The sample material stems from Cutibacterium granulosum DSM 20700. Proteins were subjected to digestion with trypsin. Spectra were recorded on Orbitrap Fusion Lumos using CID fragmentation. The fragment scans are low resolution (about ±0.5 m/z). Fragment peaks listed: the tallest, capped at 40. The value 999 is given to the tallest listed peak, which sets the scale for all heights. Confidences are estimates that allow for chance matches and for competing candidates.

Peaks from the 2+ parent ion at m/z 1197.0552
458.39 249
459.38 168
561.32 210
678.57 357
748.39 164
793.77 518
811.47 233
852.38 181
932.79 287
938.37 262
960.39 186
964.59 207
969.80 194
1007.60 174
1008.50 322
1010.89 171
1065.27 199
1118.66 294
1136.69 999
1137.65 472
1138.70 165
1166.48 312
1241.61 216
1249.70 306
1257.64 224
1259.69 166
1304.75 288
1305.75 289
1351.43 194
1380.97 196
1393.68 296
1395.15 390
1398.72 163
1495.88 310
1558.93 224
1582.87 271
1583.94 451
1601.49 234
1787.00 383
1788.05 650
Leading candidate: GVESSFGFSDMIEDVDGYLLGR
ID confidence: secure, 99%
Also possible: none
Modified residues: none; Formula: C105H157N25O37S; Calculated mass: 2392.0893 Da; Precursor mass error: +2.7 ppm; Protein: Rv2525c-like glycoside hydrolase-like domain-containing protein (L860_15120, A0A9X5LQY2); Position in protein: 670-691; Organism: Cutibacterium granulosum; Precursor neutral mass: 2392.096 Da; Residues the ladder does not order: G1-F6, G7-F8, D14-D16, G17-Y18, L19-R22
Identified fragments: 1136.69 (y10) | 1137.65 (y10 isotope) | 1787.00 (y16) | 678.57 (y6) | 1495.88 (y13) | 1249.70 (y11) | 1118.66 (y10-H2O) | 1582.87 (y14) | 458.39 (y4) | 811.47 (b8) | 1257.64 (b12) | 1380.97 (y12) | 1007.60 (y9) | 748.39 (y13++)